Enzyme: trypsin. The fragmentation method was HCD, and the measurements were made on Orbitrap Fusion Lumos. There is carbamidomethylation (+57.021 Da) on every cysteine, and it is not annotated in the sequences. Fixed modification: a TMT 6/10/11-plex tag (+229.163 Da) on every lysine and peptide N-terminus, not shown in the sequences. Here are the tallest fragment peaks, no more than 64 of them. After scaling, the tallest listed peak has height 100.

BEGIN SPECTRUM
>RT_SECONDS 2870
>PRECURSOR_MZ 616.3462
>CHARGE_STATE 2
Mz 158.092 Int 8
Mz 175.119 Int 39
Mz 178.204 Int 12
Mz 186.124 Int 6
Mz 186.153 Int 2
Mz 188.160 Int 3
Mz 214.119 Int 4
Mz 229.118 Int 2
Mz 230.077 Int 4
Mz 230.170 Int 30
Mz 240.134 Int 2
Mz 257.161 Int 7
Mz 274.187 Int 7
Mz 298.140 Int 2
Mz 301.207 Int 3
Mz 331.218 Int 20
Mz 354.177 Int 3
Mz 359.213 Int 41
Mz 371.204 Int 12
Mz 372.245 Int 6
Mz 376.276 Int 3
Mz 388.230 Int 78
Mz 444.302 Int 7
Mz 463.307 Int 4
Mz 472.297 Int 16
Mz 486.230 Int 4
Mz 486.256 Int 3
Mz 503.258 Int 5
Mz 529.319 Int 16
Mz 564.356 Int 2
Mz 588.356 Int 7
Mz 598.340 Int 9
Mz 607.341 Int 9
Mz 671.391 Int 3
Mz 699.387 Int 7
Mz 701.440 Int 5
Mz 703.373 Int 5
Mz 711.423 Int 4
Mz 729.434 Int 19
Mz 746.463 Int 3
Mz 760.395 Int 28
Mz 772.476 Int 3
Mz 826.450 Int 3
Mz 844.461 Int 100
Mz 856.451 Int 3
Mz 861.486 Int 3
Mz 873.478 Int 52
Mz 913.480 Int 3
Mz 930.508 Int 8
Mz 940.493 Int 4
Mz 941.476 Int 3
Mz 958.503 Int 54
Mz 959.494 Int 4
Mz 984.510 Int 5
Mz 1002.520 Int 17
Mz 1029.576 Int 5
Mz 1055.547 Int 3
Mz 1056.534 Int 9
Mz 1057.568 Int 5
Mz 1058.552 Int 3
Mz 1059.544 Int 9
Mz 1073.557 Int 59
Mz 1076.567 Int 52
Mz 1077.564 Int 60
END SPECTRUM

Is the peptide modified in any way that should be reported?
None to report.

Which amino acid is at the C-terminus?
Arginine, symbol R.

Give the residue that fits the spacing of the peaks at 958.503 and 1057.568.
A gap of 99.065 fits valine (V), residue mass 99.068.

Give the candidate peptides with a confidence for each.
ELGSLDNVR (high)

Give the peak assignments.
158.092: y1-NH3
175.119: y1
186.124: NV-CO internal
214.119: NV internal
229.118: LD internal
230.077: DN internal
230.170: whole tag
257.161: y2-NH3
274.187: y2
331.218: a1
359.213: b1
371.204: y3-NH3
388.230: y3
444.302: a2
472.297: b2
486.230: y4-NH3
503.258: y4
529.319: b3
598.340: b4-H2O
607.341: prec-H2O++
701.440: a5
703.373: y6
711.423: b5-H2O
729.434: b5
760.395: y7
826.450: b6-H2O
844.461: b6
856.451: y8-NH3
873.478: y8
930.508: a7
940.493: b7-H2O
941.476: b7-NH3
958.503: b7
1029.576: a8
1057.568: b8

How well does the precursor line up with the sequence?
By calculation the m/z is 616.3458, which means an error of +0.6 ppm.

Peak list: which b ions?
b1, b2, b3, b5, b6, b7 and b8.